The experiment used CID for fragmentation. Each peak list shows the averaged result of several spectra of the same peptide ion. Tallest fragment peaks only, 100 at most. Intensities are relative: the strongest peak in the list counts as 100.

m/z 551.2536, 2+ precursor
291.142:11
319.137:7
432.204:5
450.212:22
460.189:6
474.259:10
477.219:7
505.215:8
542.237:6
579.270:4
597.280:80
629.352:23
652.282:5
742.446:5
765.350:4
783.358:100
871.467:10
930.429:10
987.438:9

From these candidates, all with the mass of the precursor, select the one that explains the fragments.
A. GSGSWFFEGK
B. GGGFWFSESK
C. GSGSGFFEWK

B, which is GGGFWFSESK. A count of matched b and y ions gives 0 for A, 8 for B and 0 for C.

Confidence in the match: secure, 99%
Fragment matches:
- 291.142: a4
- 319.137: b4
- 432.204: y4-H2O
- 450.212: y4
- 477.219: a5
- 505.215: b5
- 542.237: p-H2O++
- 579.270: y5-H2O
- 597.280: y5
- 652.282: b6
- 765.350: y6-H2O
- 783.358: y6
- 930.429: y7
- 987.438: y8